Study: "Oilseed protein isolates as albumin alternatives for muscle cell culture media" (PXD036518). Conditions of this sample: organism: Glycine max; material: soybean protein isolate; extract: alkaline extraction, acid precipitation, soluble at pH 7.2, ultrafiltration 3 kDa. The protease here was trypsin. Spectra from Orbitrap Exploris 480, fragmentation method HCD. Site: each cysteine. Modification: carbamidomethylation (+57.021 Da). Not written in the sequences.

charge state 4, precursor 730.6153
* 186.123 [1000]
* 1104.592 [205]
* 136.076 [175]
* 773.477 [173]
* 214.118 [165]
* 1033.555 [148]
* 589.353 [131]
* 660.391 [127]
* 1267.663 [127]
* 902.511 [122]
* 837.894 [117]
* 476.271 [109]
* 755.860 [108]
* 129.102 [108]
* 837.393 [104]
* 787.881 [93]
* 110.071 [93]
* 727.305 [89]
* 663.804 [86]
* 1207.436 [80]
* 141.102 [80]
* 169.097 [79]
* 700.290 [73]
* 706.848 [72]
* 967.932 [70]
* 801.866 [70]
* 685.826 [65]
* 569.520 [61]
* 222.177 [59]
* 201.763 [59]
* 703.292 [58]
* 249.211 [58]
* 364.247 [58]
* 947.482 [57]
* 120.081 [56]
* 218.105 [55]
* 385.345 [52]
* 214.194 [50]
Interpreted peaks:
476.271,y4
589.353,y5 +L
660.391,y6 +A
773.477,y7 +L
902.511,y8 +E
1033.555,y9 +M
1104.592,y10 +A
1267.663,y11 +Y
214.118,b2 +NV
129.102,y1-H2O
186.123,a2
727.305,internal-PSEFEH
110.071,imm(H)
120.081,imm(F)
136.076,imm(Y)
Plausible peptides:
* NVPSEFEHVEKGDALYAMELALSLEK: very likely, 90%
Modified residues: none | Calculated mass: 2918.4372 Da | Mass error: -1.7 ppm | Explained intensity: 63% | Backbone bonds with an ion: 9 of 25 | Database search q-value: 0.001 | Order taken from the database: N1-V2, P3-L15, S23-K26